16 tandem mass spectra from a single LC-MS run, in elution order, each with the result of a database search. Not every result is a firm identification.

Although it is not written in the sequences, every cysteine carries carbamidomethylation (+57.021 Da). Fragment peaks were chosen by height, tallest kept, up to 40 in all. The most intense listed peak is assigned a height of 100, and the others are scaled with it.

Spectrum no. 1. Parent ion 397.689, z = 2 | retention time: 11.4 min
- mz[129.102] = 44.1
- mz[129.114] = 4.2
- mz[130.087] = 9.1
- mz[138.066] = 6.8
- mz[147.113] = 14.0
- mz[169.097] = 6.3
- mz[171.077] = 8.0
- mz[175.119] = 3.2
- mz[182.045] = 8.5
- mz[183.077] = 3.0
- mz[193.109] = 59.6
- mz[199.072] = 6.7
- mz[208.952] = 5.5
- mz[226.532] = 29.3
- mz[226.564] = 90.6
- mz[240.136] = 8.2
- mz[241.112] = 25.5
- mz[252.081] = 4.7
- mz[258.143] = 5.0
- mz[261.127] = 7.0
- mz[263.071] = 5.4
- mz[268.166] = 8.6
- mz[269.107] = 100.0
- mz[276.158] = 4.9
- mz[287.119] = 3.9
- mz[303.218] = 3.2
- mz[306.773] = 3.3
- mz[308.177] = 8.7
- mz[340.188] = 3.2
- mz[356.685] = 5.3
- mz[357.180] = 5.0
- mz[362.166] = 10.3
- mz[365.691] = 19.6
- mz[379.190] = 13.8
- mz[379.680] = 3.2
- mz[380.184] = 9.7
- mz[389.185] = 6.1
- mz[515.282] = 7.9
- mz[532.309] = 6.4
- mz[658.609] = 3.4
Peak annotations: no assignments
Rank 1: unknown

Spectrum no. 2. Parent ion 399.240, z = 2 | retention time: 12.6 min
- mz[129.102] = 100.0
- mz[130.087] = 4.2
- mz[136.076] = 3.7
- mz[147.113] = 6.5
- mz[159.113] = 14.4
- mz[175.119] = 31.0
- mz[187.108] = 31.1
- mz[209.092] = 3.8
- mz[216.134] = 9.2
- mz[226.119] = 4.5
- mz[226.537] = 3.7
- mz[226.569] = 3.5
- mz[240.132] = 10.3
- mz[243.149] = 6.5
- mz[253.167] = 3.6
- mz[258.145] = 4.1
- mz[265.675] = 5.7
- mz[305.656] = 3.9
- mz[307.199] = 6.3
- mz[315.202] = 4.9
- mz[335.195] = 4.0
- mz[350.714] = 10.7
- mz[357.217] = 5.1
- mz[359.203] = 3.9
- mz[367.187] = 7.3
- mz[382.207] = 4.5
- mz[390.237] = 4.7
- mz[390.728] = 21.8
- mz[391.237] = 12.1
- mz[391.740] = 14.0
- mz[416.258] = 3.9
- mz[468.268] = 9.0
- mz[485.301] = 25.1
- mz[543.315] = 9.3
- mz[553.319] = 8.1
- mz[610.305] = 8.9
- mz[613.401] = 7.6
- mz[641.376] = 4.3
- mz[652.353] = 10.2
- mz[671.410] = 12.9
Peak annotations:
* 175.119 = y1
* 390.728 = parent-NH3++
* 652.353 = y6-NH3
* 390.237 = parent-H2O++
* 335.195 = y6++
* 359.203 = y3
Rank 1: KGPRPSR (confidence 0.55); alternatively anything else (confidence 0.45)

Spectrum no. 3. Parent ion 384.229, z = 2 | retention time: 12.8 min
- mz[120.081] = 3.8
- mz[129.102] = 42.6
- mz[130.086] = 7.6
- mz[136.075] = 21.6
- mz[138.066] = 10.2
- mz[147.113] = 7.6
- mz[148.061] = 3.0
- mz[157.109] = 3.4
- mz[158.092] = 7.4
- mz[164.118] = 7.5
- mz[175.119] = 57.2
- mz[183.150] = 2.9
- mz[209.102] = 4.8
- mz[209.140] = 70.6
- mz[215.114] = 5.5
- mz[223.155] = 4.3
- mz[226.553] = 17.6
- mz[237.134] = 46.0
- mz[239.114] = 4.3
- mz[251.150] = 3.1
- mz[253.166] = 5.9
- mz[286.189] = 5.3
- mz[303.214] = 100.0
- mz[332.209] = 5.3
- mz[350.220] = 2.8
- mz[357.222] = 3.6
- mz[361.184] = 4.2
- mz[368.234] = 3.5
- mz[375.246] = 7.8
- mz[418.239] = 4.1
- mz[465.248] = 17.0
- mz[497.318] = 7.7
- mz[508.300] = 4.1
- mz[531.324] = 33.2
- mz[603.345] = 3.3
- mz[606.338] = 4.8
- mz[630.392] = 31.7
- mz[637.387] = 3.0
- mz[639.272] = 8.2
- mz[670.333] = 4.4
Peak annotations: no assignments
Rank 1: not identified

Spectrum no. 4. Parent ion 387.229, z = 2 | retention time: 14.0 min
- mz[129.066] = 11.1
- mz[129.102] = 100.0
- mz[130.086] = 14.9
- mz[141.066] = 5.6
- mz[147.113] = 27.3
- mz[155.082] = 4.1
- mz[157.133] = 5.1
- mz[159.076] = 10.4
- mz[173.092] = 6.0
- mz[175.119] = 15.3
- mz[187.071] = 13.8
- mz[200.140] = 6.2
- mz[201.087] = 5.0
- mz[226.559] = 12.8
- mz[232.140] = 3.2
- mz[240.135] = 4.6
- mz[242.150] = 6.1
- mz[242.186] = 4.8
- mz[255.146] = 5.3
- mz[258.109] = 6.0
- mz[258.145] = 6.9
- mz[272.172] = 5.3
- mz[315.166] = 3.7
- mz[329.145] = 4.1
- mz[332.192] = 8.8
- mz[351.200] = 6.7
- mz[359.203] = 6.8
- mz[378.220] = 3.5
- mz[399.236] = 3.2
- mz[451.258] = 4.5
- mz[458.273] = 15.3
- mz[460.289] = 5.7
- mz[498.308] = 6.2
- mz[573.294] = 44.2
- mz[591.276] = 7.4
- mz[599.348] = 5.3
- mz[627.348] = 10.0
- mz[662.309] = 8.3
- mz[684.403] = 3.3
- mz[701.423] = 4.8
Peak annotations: no assignments
Rank 1: unknown

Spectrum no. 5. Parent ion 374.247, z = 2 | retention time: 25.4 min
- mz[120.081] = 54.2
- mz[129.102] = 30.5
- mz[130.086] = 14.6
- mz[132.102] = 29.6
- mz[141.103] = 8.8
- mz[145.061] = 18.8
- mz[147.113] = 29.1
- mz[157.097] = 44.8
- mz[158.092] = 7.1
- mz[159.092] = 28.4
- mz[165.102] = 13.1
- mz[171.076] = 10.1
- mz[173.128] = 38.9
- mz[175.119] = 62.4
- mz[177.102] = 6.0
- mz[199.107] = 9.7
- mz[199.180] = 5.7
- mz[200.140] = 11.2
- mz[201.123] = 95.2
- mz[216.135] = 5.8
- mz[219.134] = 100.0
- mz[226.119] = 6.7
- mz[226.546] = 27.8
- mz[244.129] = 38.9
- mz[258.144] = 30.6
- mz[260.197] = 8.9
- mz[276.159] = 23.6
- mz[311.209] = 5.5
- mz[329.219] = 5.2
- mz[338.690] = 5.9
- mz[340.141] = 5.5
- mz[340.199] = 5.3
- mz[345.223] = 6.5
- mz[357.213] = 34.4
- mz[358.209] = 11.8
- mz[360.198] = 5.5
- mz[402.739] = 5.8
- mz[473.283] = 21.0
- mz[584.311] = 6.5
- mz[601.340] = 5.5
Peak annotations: no assignments
Rank 1: no peptide assigned

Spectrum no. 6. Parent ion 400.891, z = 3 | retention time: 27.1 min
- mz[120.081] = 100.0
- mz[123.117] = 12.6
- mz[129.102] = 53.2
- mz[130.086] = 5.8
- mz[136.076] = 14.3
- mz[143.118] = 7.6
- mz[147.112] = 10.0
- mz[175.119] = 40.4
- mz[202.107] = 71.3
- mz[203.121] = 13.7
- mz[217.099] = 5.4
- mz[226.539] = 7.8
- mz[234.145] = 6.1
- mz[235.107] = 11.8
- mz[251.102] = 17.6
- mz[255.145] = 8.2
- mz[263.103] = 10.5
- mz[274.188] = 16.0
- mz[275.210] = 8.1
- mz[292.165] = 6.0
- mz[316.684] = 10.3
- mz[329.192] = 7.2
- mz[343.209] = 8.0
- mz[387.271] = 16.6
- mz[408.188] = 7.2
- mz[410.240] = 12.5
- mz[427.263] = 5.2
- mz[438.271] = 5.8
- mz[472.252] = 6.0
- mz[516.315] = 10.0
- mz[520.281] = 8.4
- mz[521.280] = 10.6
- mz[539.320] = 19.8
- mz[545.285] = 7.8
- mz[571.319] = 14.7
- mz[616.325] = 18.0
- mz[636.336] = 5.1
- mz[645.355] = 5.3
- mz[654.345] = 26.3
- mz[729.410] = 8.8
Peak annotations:
* 175.119 = y1
* 387.271 = y3
* 274.188 = y2
* 410.240 = b4-H2O
* 516.315 = y4
* 645.355 = y5
Rank 1: EGKLQEEIVR (confidence 0.95)
Apparently also in the isolation window: IAM[+15.9949]HIAAMAPR, 3+, precursor 399.88. Ions: y3 343.209, y5 545.285, y6 616.325, y7 729.410

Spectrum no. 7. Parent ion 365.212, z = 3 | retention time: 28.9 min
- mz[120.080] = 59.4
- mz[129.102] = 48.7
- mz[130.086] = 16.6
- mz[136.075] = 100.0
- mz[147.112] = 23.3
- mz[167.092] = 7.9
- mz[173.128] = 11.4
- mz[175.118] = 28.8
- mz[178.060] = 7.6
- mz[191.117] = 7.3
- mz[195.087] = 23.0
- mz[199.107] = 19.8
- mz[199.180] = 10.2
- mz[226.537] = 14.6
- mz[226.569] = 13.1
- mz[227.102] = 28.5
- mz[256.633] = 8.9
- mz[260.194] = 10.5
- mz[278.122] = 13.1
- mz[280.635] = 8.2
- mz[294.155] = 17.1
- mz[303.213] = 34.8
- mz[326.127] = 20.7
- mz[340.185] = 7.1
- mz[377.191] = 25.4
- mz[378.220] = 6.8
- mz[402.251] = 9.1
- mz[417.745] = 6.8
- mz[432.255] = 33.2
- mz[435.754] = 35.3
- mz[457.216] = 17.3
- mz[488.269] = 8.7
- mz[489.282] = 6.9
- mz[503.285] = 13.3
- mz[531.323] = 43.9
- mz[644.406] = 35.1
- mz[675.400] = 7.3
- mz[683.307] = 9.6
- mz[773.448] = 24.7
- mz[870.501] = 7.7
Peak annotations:
* 120.080 = Imm-F
* 129.102 = y1-H2O
* 147.112 = y1
* 130.086 = y1-NH3
* 191.117 = a2
* 675.400 = y6
Rank 1: FASIKESIAK (confidence 0.50); alternatively anything else (confidence 0.50)

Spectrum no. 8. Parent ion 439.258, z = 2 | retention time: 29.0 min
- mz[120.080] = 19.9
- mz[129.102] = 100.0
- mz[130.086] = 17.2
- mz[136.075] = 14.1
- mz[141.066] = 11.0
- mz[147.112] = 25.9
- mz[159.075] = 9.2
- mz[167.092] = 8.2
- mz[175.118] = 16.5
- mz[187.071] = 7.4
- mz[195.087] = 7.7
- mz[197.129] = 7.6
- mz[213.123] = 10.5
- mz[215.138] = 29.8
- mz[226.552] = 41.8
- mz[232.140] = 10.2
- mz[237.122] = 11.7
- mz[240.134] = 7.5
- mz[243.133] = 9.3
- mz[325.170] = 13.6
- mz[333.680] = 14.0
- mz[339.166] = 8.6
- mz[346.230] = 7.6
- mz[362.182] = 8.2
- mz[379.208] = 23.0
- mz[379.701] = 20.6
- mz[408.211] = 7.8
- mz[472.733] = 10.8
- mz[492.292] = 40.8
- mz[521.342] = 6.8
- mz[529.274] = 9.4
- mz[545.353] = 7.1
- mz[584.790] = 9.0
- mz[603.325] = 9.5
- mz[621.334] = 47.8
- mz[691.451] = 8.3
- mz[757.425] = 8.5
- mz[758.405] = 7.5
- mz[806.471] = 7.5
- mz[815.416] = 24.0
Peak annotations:
* 129.102 = y1-H2O
* 147.112 = y1
* 120.080 = Imm-F
* 130.086 = y1-NH3
* 159.075 = a2
* 339.166 = b4-H2O
* 691.451 = y6
* 346.230 = y6++
* 806.471 = y7
* 187.071 = b2
* 521.342 = y4
Rank 1: ADGLKVFK (confidence 0.60); alternatively anything else (confidence 0.40)
Apparently also in the isolation window: KELEGHELFGR, 3+, precursor 438.90. Ions: y1 175.118, y2 232.140, y3 379.208, y4 492.292, y5 621.334, y7 815.416

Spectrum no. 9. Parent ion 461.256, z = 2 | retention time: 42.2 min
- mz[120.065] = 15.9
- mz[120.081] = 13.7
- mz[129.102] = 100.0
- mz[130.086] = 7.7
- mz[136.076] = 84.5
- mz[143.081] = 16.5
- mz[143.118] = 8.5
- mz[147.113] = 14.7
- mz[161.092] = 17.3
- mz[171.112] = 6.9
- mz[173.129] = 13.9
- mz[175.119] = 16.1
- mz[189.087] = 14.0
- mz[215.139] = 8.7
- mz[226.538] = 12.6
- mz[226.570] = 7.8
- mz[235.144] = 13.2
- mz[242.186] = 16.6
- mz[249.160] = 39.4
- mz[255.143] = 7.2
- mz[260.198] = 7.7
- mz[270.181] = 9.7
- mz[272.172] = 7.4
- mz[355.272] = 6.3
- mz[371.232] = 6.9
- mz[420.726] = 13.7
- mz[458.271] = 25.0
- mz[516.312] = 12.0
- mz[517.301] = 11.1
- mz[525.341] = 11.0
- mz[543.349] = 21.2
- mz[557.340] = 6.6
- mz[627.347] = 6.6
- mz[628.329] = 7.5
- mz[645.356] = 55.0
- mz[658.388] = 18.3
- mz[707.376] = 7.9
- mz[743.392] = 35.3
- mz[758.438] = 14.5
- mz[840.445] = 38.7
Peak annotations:
* 136.076 = Imm-Y
* 645.356 = y5
* 249.160 = a2
* 175.119 = y1
* 758.438 = y6
* 516.312 = y4
* 628.329 = y5-NH3
* 627.347 = y5-H2O
Rank 1: YIEEVIR (confidence 0.90)
Apparently also in the isolation window: STLKLPPEEQLK, 3+, precursor 461.60. Ions: y1 147.113, b2 189.087, y2 260.198, y4 517.301, b5 543.349, y6 743.392, y7 840.445

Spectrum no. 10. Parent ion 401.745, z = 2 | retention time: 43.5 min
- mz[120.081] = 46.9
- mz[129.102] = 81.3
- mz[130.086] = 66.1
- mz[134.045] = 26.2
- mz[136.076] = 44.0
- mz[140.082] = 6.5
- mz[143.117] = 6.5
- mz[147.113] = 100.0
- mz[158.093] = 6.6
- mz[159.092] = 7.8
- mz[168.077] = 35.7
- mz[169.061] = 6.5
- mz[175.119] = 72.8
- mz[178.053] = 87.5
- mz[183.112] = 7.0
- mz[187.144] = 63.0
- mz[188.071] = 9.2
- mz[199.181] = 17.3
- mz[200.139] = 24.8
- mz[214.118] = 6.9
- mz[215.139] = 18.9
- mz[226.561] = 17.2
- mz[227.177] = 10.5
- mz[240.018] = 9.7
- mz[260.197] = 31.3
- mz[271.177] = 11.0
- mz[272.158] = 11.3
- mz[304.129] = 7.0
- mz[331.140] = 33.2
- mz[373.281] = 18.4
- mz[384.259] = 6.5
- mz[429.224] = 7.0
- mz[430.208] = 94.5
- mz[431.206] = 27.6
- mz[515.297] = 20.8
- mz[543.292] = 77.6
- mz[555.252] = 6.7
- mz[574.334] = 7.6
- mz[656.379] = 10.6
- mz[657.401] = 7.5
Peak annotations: no assignments
Rank 1: unidentified

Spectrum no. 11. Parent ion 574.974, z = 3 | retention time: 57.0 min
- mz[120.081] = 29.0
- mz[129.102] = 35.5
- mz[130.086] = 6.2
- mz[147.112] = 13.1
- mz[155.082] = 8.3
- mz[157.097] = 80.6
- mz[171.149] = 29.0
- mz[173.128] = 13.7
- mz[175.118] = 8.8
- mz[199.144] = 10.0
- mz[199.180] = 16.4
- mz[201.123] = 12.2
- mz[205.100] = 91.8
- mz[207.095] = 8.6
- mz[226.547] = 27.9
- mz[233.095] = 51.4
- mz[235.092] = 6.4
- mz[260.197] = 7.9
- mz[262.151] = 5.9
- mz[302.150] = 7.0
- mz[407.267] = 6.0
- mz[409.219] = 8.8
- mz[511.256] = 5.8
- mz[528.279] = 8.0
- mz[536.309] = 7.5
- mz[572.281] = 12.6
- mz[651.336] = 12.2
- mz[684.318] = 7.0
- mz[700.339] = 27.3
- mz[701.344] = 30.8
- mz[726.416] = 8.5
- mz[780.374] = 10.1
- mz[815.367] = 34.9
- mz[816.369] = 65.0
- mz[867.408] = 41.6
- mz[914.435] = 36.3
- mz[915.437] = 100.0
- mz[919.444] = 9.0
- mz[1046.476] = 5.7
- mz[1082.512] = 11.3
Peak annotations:
* 129.102 = y1-H2O
* 120.081 = Imm-F
* 199.180 = a2
* 147.112 = y1
* 1082.512 = y9
* 919.444 = y8
* 130.086 = y1-NH3
Rank 1: LIGPFIYSEENGQKK (confidence 0.60); alternatively anything else (confidence 0.40)
Apparently also in the isolation window: TMVDQYFSR, 2+, precursor 573.77. Ions: y1 175.118, b2 233.095, y2 262.151, y3 409.219, y4 572.281, y5 700.339, y6 815.367, y7 914.435

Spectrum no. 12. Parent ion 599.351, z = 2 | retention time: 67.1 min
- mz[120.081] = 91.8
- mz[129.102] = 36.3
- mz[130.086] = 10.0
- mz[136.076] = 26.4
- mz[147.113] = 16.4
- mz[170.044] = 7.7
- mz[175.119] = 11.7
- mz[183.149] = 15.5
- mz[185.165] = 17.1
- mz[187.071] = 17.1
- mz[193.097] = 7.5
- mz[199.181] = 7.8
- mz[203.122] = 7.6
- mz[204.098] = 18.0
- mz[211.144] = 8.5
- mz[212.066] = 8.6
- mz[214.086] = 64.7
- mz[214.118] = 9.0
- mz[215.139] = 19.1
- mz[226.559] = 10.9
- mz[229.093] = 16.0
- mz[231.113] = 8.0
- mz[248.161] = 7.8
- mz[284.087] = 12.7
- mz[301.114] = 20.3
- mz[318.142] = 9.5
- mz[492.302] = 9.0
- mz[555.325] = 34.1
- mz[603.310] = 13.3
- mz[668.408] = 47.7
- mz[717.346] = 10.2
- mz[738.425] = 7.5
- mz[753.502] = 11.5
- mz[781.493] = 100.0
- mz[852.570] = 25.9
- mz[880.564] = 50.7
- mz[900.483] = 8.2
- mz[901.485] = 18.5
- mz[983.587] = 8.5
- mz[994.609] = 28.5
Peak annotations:
* 129.102 = y1-H2O
* 555.325 = y5
* 147.113 = y1
* 130.086 = y1-NH3
* 248.161 = y2
Rank 1: KSSILNHGITK (confidence 0.65); alternatively anything else (confidence 0.35)

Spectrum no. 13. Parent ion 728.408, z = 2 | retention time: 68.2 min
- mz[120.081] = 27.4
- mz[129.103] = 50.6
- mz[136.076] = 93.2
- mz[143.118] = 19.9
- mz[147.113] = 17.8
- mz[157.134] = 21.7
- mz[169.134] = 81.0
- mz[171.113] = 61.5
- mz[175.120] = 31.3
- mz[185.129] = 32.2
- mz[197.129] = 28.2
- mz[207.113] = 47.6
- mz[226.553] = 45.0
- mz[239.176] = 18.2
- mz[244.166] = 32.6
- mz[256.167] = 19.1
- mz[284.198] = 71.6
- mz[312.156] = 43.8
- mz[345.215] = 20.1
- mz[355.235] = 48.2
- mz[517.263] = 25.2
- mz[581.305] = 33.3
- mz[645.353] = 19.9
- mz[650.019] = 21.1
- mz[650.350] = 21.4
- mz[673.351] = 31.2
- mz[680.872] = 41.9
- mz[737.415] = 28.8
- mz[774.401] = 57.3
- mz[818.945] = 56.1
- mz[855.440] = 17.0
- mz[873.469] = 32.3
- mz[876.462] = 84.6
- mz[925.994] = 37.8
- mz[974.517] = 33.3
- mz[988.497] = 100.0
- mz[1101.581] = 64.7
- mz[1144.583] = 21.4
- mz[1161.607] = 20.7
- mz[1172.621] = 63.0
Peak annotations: no assignments
Rank 1: none found

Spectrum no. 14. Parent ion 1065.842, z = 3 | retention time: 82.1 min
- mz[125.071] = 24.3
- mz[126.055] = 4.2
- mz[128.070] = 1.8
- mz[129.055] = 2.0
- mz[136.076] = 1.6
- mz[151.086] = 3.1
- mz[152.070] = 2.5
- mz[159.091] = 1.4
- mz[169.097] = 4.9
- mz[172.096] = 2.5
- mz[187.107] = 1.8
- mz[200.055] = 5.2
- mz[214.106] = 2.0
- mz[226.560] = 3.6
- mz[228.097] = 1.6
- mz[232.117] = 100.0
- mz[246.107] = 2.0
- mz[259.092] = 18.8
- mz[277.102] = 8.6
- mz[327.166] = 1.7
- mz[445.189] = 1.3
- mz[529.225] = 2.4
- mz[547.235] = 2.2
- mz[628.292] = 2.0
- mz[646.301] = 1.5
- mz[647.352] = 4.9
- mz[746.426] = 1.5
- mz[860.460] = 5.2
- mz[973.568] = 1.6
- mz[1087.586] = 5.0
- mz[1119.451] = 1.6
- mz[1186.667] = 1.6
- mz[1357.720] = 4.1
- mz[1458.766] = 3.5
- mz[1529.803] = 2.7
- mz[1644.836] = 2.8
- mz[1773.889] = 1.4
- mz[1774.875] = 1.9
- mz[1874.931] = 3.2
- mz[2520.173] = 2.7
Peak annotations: no assignments
Rank 1: no peptide assigned

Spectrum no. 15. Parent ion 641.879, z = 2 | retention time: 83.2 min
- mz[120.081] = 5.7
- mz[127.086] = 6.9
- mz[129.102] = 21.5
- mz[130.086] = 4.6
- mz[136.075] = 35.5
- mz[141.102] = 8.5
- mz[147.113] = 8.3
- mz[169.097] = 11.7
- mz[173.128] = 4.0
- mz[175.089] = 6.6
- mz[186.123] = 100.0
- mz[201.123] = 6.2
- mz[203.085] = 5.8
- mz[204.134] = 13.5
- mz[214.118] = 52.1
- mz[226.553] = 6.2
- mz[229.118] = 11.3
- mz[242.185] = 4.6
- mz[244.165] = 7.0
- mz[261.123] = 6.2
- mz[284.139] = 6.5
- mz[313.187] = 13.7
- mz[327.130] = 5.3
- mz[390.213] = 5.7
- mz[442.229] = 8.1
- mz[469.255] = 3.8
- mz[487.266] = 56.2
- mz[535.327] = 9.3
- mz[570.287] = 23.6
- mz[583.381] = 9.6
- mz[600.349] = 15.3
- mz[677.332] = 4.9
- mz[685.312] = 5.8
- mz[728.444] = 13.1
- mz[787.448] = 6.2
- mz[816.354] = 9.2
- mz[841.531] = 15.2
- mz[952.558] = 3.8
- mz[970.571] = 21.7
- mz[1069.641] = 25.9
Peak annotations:
* 129.102 = y1-H2O
* 583.381 = b5
* 147.113 = y1
* 244.165 = y2
* 201.123 = b2
* 130.086 = y1-NH3
* 173.128 = a2
Rank 1: VTLRLNVENPK (confidence 0.65); alternatively anything else (confidence 0.35)

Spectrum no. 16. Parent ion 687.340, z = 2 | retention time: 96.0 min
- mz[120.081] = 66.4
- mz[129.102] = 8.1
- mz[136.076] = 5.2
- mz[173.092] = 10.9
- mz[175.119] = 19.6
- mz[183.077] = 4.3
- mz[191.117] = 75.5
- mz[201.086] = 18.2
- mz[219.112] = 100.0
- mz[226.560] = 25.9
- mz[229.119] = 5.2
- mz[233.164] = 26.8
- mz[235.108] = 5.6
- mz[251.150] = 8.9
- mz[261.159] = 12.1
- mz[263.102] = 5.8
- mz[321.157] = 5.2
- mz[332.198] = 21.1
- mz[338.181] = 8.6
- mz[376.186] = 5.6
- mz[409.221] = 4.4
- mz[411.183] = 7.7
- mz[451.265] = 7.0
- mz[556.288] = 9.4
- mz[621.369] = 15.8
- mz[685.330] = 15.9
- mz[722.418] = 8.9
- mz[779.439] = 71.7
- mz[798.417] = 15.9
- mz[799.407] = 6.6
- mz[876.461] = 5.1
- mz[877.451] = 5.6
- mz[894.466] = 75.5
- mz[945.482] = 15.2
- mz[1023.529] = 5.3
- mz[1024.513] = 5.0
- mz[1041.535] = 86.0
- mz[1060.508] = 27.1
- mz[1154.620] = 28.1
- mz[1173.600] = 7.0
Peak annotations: no assignments
Rank 1: unknown
A peptide near this m/z would explain some peaks: AFLFDGTGLLYR, 2+, precursor 686.87. Ions: y1 175.119, b2 219.112, b3 332.198, y2 338.181, y3 451.265, y5 621.369, y6 722.418, y7 779.439, y8 894.466, y9 1041.535, y10 1154.620

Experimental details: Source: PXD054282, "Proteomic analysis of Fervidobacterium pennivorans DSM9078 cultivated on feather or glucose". Species: Fervidobacterium pennivorans DSM 9078. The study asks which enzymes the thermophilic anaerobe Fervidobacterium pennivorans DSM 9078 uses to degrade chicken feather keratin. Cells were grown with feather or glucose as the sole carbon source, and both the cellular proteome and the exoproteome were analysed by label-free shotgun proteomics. Sample conditions: strain: DSM 9078; genome: CP003260. Protein cleavage by trypsin. The instrument in this experiment was Orbitrap Exploris 480.